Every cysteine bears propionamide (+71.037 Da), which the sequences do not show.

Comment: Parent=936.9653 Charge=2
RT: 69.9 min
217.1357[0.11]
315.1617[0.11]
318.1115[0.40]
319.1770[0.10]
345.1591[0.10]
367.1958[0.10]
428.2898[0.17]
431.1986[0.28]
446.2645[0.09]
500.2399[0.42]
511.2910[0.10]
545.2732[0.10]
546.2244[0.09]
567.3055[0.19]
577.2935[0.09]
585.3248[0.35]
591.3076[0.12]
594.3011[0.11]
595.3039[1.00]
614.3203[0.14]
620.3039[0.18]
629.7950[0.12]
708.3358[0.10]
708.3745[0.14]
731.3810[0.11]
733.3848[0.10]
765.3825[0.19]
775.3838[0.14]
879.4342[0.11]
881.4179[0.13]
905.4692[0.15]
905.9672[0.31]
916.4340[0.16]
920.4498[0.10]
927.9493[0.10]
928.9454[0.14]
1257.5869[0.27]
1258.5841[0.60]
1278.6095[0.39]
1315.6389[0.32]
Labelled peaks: 446.2645 y4 | 620.3039 y5 +C | 733.3848 y6 +L | 1278.6095 y11 | 708.3358 y12^2+ +H | 345.1591 b3 +CGI | 595.3039 b5 +LH | 315.1617 y3-H2O | 577.2935 b5-H2O | 567.3055 a5 | 927.9493 parent-H2O^2+ | 546.2244 internal PGEDF
Best hit: CGILHPGEDFLCLEGK (toss-up, 45%); else CGIIHPGEDFLCLEGK (toss-up, 45%)
I/L variants: identical fragment masses.
Measured neutral mass: 1871.916 Da

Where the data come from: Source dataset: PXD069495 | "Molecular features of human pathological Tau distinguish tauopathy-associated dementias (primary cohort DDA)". The material is from Homo sapiens. Conditions of this sample: material: cerebral cortex; clinical group: chronic traumatic encephalopathy; extract: sarkosyl-insoluble fraction. Proteins were proteolysed with trypsin. The instrument in this experiment was timsTOF Pro.